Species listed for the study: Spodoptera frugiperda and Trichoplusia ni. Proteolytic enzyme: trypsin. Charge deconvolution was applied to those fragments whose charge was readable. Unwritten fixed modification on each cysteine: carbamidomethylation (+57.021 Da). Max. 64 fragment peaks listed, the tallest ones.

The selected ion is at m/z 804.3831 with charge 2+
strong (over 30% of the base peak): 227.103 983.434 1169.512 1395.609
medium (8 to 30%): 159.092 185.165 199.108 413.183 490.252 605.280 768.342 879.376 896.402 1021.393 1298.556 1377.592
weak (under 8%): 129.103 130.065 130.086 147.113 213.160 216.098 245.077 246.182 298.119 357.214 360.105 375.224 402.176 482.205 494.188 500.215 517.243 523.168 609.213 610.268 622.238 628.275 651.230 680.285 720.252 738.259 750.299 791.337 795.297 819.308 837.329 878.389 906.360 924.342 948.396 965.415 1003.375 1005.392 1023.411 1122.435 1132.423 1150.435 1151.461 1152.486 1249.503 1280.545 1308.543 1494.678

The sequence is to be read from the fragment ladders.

Neutral precursor mass: 1606.752 Da, from m/z 804.3831 at charge 2+.

y series, C-terminal residue first, counted from water plus a proton (19.018):
y1 147.113: +128.095 = K
y2 246.182: +99.069 = V
y3 375.224: +129.042 = E
y4 490.252: +115.028 = D
y5 605.280: +115.028 = D
y6 768.342: +163.062 = Y
y7 896.402: +128.060 = Q
y8 983.434: +87.032 = S
y9 1169.512: +186.078 = W
y10 1298.556: +129.044 = E
y11 1395.609: +97.053 = P
y12 1494.678: +99.069 = V
From the last y ion to the intact peptide (MH+): 113.08 = L/I

The peptide comes out as IVPEWSQYDDEVK, calculated mass 1606.752 Da. The steps do not tell L from I, so the letters chosen there are not shown by the ladders.

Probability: 0.99
Explained peaks:
y1 147.11
y2 246.18
y3 375.22
y4 490.25
y5 605.28
y6 768.34
y7 896.40
y8 983.43
y9 1169.51
y10 1298.56
y11 1395.61
y12 1494.68
b2 213.16
y1-H2O 129.10
y1-NH3 130.09
y3-H2O 357.21
y7-H2O 878.39
y7-NH3 879.38
y8-H2O 965.42
y9-NH3 1152.49
y10-H2O 1280.55
y11-H2O 1377.59
a2 185.17
int(PE-CO) 199.11
int(SQ) 216.10
int(PE) 227.10
int(DE) 245.08
int(DDE) 360.11
int(WSQ) 402.18
int(PEW) 413.18
int(SQYD) 494.19
int(PEWS) 500.22
int(YDDE) 523.17
int(PEWSQ) 628.28
int(PEWSQY) 791.34
Imm-W 159.09